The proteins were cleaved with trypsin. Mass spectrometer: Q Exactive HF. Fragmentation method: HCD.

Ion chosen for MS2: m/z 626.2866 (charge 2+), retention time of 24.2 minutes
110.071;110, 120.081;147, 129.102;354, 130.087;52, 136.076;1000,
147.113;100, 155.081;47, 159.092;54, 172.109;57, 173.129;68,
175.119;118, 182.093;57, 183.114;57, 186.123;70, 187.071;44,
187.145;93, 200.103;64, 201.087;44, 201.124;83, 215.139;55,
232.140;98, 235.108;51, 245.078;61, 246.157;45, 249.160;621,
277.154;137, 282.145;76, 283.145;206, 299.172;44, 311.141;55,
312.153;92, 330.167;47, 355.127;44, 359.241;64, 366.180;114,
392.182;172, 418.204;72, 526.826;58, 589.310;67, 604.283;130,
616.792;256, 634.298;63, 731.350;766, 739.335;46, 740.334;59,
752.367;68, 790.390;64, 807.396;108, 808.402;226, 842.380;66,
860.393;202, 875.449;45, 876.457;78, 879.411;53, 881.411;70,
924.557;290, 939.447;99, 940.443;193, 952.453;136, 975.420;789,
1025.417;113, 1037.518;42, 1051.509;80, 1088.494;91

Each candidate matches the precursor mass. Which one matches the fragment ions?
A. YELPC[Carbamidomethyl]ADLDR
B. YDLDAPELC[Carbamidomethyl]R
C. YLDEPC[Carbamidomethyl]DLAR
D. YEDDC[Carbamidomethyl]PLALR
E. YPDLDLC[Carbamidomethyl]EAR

C, i.e. YLDEPC[Carbamidomethyl]DLAR. The b and y ion matches total 2 for A, 4 for B, 10 for C, 3 for D and 3 for E.

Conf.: 0.99
Identified fragments:
Imm-Y	136.076
y1	175.119
internal-DE	245.078
y2	246.157
a2	249.160
b2	277.154
y3	359.241
y6^2+	366.180
b3	392.182
y5	634.298
y6	731.350
y7-H2O	842.380
y7	860.393
y8	975.420